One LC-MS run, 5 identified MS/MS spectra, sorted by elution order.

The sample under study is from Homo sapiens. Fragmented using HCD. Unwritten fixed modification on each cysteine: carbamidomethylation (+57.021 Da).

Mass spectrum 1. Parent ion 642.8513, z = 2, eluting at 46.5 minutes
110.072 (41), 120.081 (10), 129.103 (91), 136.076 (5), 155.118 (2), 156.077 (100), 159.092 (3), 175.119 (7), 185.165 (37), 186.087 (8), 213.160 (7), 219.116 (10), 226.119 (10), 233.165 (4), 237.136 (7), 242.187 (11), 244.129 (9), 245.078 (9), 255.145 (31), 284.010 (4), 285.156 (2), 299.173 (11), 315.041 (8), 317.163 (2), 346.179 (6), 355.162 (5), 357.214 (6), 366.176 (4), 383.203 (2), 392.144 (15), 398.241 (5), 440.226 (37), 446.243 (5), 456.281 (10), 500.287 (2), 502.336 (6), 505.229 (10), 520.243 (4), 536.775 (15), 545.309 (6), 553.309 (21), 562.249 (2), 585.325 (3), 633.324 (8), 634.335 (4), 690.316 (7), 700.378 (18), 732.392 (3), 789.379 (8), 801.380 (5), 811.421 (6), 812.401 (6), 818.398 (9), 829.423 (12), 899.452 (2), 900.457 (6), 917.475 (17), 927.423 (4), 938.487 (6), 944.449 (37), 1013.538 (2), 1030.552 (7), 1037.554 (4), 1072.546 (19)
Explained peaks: 156.077 is y1, 255.145 is y2, 383.203 is y3, 440.226 is y4, 553.309 is y5, 700.378 is y6, 829.423 is y7, 944.449 is y8, 1072.546 is y9, 536.775 is y9^2, 213.160 is b2, 456.281 is b4, 585.325 is b5, 732.392 is b6, 1030.552 is b9, 237.136 is y2-H2O, 366.176 is y3-NH3, 812.401 is y7-NH3, 927.423 is y8-NH3, 1013.538 is b9-NH3, 185.165 is a2, 634.335 is precursor-NH3^2, 186.087 is internal GQ, 242.187 is internal LK, 244.129 is internal KD, 245.078 is internal DE, 285.156 is internal GQV, 299.173 is internal LGQ, 357.214 is internal LKD, 392.144 is internal DEF, 398.241 is internal LGQV, 446.243 is internal FLGQ, 505.229 is internal DEFL, 520.243 is internal KDEF, 110.072 is imm(H), 120.081 is imm(F)
Proposed sequence: VLKDEFLGQVH
ID confidence: 0.99

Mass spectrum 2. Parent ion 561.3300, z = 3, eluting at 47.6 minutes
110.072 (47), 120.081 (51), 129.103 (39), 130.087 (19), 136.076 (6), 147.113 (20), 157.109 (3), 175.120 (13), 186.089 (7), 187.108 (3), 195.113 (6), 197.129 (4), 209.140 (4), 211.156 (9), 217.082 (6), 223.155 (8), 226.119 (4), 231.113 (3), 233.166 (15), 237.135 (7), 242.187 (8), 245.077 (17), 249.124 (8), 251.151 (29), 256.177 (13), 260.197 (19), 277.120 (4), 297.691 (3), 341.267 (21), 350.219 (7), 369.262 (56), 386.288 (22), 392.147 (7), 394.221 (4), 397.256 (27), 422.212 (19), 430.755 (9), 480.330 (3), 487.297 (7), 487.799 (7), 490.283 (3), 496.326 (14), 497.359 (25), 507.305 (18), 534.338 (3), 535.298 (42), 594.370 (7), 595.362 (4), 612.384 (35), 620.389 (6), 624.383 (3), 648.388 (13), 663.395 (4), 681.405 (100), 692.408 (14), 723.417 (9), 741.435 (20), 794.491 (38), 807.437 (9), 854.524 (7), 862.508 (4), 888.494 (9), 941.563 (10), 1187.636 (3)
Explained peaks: 147.113 is y1, 260.197 is y2, 397.256 is y3, 496.326 is y4, 624.383 is y5, 681.405 is y6, 794.491 is y7, 941.563 is y8, 256.177 is b2, 369.262 is b3, 497.359 is b4, 612.384 is b5, 888.494 is b7, 129.103 is y1-H2O, 130.087 is y1-NH3, 242.187 is y2-H2O, 120.081 is b2-NH3^2, 480.330 is b4-NH3, 594.370 is b5-H2O, 595.362 is b5-NH3, 297.691 is b5-H2O^2, 723.417 is b6-H2O, 341.267 is a3, 186.089 is internal GQ, 209.140 is internal VH-CO, 217.082 is internal DE-CO, 223.155 is internal HL-CO, 237.135 is internal VH, 245.077 is internal DE, 249.124 is internal EF-CO, 251.151 is internal HL, 277.120 is internal EF, 350.219 is internal VHL, 392.147 is internal DEF, 422.212 is internal GQVH, 110.072 is imm(H)
Proposed sequence: RVLKDEFLGQVHLK
ID confidence: 0.99

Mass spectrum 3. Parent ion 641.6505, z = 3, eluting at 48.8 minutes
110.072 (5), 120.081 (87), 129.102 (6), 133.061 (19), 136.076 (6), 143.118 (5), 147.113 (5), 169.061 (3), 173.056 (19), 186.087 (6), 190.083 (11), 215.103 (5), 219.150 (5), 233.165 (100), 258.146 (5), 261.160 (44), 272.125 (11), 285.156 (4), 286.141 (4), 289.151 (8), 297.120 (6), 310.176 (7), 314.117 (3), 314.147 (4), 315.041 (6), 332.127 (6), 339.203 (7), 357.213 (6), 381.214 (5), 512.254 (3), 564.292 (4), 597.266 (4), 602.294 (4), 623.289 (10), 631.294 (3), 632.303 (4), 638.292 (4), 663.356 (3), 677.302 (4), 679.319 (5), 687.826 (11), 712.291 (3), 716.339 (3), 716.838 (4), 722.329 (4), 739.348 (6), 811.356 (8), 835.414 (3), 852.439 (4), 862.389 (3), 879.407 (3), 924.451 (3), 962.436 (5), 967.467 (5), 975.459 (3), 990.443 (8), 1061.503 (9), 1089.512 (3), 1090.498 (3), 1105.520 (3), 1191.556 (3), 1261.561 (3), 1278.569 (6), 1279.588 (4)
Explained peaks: 133.061 is y1, 190.083 is y2, 289.151 is y3, 602.294 is y6, 739.348 is y7, 852.439 is y8, 967.467 is y9, 1191.556 is y11, 1278.569 is y12, 261.160 is b2, 173.056 is y2-NH3, 272.125 is y3-NH3, 722.329 is y7-NH3, 835.414 is y8-NH3, 1261.561 is y12-NH3, 631.294 is y12-NH3^2, 687.826 is y13-NH3^2, 716.339 is y14-NH3^2, 716.838 is b13-NH3^2, 233.165 is a2, 186.087 is internal QG, 215.103 is internal VD, 258.146 is internal GIS, 285.156 is internal GQV, 286.141 is internal DGI, 314.147 is internal QGQ, 110.072 is imm(H), 120.081 is imm(F)
Proposed sequence: LFVDGISSHDLHQGQVGN
ID confidence: 0.99

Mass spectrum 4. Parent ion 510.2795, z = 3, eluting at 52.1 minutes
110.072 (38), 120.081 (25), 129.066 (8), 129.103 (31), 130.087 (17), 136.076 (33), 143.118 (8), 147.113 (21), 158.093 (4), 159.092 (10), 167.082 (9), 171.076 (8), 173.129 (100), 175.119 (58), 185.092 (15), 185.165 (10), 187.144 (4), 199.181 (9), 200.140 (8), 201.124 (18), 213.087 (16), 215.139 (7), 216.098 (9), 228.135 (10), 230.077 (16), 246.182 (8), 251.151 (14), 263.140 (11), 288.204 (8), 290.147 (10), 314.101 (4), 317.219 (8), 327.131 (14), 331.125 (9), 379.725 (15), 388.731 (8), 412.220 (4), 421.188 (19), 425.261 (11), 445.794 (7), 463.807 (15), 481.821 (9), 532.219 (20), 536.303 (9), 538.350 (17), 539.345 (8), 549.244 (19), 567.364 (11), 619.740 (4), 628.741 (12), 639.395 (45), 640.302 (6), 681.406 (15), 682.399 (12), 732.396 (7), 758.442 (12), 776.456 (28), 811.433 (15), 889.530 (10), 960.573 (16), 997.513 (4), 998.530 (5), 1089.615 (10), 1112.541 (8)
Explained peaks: 175.119 is y1, 288.204 is y2, 425.261 is y3, 538.350 is y4, 639.395 is y5, 776.456 is y6, 388.731 is y6^2, 889.530 is y7, 960.573 is y8, 1089.615 is y9, 213.087 is b2, 327.131 is b3, 640.302 is b6, 158.093 is y1-NH3, 758.442 is y6-H2O, 379.725 is y6-H2O^2, 536.303 is y9-H2O^2, 185.092 is a2, 110.072 is imm(H)
Proposed sequence: PDNLQ[Deamidated]ALHTLHLR
ID confidence: 0.98

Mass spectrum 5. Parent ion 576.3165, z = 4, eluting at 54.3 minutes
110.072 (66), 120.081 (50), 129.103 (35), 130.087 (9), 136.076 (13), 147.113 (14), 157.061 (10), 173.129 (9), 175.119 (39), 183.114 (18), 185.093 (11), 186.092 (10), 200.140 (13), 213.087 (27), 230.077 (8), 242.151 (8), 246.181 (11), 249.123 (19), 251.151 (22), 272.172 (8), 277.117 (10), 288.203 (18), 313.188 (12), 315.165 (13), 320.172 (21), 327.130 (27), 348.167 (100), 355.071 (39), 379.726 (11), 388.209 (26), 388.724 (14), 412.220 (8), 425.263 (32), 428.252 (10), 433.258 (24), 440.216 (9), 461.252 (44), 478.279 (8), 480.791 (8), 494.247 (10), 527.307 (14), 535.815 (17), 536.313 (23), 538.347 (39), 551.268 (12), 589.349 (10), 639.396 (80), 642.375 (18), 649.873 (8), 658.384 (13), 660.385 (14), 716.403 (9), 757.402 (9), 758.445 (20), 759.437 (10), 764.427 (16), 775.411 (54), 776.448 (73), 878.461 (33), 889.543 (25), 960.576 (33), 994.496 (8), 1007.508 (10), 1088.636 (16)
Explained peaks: 175.119 is y1, 288.203 is y2, 425.263 is y3, 538.347 is y4, 639.396 is y5, 776.448 is y6, 889.543 is y7, 960.576 is y8, 480.791 is y8^2, 1088.636 is y9, 658.384 is y11^2, 764.427 is y13^2, 348.167 is b3, 461.252 is b4, 589.349 is b5, 660.385 is b6, 775.411 is b7, 388.209 is b7^2, 494.247 is b9^2, 551.268 is b10^2, 758.445 is y6-H2O, 379.726 is y6-H2O^2, 535.815 is y9-H2O^2, 536.313 is y9-NH3^2, 649.873 is y11-NH3^2, 642.375 is b6-H2O, 757.402 is b7-H2O, 183.114 is a2, 320.172 is a3, 433.258 is a4, 185.093 is internal DP-CO, 200.140 is internal KA, 213.087 is internal DP, 230.077 is internal DN, 242.151 is internal LQ, 251.151 is internal HL, 313.188 is internal LQA, 315.165 is internal KAD, 327.130 is internal PDN, 412.220 is internal KADP, 428.252 is internal LKAD, 440.216 is internal PDNL, 110.072 is imm(H)
Proposed sequence: [Gln->pyro-Glu]-QVHLKADPDNLQALHTLHLR
ID confidence: 0.99